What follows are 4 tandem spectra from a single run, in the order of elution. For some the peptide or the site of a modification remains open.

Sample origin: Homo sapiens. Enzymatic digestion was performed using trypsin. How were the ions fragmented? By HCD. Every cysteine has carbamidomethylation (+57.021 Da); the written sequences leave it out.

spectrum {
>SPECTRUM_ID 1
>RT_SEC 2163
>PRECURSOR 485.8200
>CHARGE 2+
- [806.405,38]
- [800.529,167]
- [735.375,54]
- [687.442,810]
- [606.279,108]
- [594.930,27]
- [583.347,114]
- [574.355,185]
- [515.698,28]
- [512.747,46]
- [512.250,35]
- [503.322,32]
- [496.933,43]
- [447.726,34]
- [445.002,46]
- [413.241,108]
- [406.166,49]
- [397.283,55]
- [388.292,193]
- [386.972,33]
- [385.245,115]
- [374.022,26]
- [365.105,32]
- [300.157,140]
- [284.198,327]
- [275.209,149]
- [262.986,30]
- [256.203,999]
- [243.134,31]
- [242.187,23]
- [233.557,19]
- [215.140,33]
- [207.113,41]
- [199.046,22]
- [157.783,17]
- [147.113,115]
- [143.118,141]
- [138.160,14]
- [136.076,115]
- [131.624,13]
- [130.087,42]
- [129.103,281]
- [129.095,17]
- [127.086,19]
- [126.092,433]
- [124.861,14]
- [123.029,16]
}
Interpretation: [Acetyl]-KIIADIKK
Probability correct: 0.80
Next best: [Acetyl]-KLLADLKK, 0.15
Fragment annotation (best match): 129.103 [y1-H2O], 130.087 [y1-NH3], 143.118 [a1], 147.113 [y1], 242.187 [internal IK], 256.203 [a2], 275.209 [y2], 284.198 [b2], 300.157 [internal IAD], 388.292 [y3], 397.283 [b3], 413.241 [internal IIAD], 503.322 [y4], 574.355 [y5], 583.347 [b5], 687.442 [y6], 800.529 [y7]

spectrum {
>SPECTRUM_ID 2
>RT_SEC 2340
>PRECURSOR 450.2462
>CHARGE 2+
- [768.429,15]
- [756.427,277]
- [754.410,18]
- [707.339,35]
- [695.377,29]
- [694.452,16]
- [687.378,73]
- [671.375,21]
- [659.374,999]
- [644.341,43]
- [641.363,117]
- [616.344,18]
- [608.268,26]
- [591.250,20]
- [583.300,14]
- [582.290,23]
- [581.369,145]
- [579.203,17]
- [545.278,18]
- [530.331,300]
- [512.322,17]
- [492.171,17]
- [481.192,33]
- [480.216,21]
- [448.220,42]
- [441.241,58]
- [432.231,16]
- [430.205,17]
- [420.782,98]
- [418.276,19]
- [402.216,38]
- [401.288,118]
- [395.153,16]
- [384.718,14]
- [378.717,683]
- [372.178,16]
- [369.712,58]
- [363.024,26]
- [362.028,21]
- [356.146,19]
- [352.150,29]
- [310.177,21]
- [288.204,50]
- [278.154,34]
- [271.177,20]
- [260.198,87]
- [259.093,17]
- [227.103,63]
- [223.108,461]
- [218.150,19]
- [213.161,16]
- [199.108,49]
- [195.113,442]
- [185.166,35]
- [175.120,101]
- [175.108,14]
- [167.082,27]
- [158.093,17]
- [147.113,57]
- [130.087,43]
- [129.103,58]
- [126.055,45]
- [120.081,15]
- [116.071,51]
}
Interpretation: [Acetyl]-TPEELLR
Probability correct: 0.99
Fragment annotation: 116.071 [a1], 158.093 [y1-NH3], 175.120 [y1], 199.108 [internal PE-CO], 223.108 [b2-H2O], 227.103 [internal PE], 259.093 [internal EE], 271.177 [y2-NH3], 288.204 [y2], 352.150 [b3-H2O], 356.146 [internal PEE], 369.712 [y6-H2O²⁺], 372.178 [internal EEL], 378.717 [y6²⁺], 401.288 [y3], 441.241 [precursor-H2O²⁺], 481.192 [b4-H2O], 512.322 [y4-H2O], 530.331 [y4], 641.363 [y5-H2O], 659.374 [y5], 756.427 [y6]

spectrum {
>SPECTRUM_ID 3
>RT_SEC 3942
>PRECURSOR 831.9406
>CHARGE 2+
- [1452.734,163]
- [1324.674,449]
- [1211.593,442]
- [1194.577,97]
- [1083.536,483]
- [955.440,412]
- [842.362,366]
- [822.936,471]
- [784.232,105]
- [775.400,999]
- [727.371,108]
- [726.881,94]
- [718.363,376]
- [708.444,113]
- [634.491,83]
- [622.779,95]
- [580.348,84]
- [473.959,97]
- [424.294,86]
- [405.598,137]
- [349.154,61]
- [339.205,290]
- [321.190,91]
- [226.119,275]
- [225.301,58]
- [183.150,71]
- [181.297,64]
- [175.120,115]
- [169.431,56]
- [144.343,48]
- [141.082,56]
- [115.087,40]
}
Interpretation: LPQIQKIMMEFER
Probability correct: 0.99
Fragment annotation: 175.120 [y1], 183.150 [a2], 226.119 [internal PQ], 321.190 [b3-H2O], 339.205 [b3], 580.348 [b5], 708.444 [b6], 718.363 [y11-NH3²⁺], 726.881 [y11²⁺], 775.400 [y12²⁺], 822.936 [precursor-H2O²⁺], 842.362 [y6], 955.440 [y7], 1083.536 [y8], 1194.577 [y9-NH3], 1211.593 [y9], 1324.674 [y10], 1452.734 [y11]

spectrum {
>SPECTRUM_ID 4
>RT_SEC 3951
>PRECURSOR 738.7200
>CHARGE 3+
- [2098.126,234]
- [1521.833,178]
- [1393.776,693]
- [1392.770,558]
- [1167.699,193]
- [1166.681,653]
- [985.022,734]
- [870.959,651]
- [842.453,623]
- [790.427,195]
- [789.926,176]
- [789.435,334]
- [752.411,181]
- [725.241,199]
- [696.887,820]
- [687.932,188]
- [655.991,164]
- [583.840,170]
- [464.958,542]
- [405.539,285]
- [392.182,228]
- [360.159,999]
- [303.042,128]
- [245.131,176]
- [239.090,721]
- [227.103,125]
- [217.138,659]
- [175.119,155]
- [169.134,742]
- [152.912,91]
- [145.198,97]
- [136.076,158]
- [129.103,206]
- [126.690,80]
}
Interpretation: IMDLYGQPEPVKPFLFYR at M+1
Probability correct: 0.90
Fragment annotation: 136.076 [Imm-Y], 175.119 [y1], 217.138 [a2], 227.103 [internal PE], 245.131 [b2], 360.159 [b3], 392.182 [internal DLY], 583.840 [y9²⁺], 696.887 [y11²⁺], 752.411 [y12-NH3²⁺], 789.435 [y13²⁺], 842.453 [y6], 870.959 [y14²⁺], 985.022 [y16²⁺], 1166.681 [y9], 1392.770 [y11], 1393.776 [y11 isotope]